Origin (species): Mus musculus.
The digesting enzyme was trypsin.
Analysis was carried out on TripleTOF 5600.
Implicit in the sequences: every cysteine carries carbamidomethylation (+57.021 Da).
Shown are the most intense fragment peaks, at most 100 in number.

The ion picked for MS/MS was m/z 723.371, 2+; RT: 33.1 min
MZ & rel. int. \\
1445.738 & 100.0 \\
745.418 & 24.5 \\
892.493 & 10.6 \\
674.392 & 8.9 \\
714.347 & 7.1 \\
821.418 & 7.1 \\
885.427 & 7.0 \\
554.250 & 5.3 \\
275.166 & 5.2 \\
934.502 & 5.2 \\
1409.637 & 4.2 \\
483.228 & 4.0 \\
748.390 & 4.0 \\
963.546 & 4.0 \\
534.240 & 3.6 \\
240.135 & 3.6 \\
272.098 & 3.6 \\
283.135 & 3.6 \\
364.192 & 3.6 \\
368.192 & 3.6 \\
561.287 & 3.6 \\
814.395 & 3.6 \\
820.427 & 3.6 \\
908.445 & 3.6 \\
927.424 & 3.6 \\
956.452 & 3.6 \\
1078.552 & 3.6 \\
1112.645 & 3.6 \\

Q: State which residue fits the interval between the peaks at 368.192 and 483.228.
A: Gap of 115.036 observed, consistent with residue mass 115.027 for aspartate (D).

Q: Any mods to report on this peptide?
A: Affirmative: cyclisation to pyroglutamate on the N-terminus.

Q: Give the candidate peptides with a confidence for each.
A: [-17.0265]-QKQDAFALASQQK
Conf.: near certain, 99%
Also possible: none

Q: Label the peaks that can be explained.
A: precursor at 1445.738; y7 at 745.418; y8 at 892.493; y6 at 674.392; b5 at 554.250; y2 at 275.166; b4 at 483.228; b2 at 240.135; b3 at 368.192; y10 at 1078.552